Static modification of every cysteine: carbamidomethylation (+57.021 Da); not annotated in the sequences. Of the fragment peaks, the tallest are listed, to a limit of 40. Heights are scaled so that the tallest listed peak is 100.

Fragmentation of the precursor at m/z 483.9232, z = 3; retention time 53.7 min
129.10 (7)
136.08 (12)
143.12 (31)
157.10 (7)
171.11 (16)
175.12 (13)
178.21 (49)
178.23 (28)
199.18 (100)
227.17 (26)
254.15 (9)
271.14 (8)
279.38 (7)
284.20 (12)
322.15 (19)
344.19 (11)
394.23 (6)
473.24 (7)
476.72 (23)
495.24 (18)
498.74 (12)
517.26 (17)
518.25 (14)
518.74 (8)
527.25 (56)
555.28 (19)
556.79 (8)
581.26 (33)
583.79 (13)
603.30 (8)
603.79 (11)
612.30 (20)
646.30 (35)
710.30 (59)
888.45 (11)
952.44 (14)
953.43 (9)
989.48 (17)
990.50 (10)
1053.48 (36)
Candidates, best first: {"LLGITK[+114.0429]ECVM[+15.9949]R": "confident"}
Formula: C60H108N18O19S2 | Calculated monoisotopic mass: 1448.7480 Da | Matched intensity: 74% | Bond coverage: 8 of 10 | Observed mass: 1448.748 Da | Order not fixed by the main ion series: C8-V9
Peaks accounted for: y1 175.12 | y2 322.15 | y4 581.26 | y5 710.30 | y6 952.44 | y6(2+) 476.72 | y7 1053.48 | y7(2+) 527.25 | y8(2+) 583.79 | y9(2+) 612.30 | b2 227.17 | b3 284.20 | y4-64 517.26 | y5-64 646.30 | y7-64 989.48 | y7-64(2+) 495.24 | y7-18(2+) 518.25 | y9-18(2+) 603.30 | y9-17(2+) 603.79 | a2 199.18 | int(LG-28) 143.12 | int(LG) 171.11 | int(TK[+114.0429]) 344.19 | int(TK[+114.0429]E) 473.24

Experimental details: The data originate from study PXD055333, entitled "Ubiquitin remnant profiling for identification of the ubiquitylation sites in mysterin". Origin (species): Homo sapiens. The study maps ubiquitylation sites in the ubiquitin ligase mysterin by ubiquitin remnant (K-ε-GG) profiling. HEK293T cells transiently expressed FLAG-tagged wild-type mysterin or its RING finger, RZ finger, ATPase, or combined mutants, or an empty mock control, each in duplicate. Recorded for this sample: strain: HEK293T; material: cells; extract: K-ε-GG ubiquitin remnant peptide enrichment. Proteolytic enzyme: trypsin. Note that the data were acquired on Orbitrap Fusion Lumos with HCD fragmentation.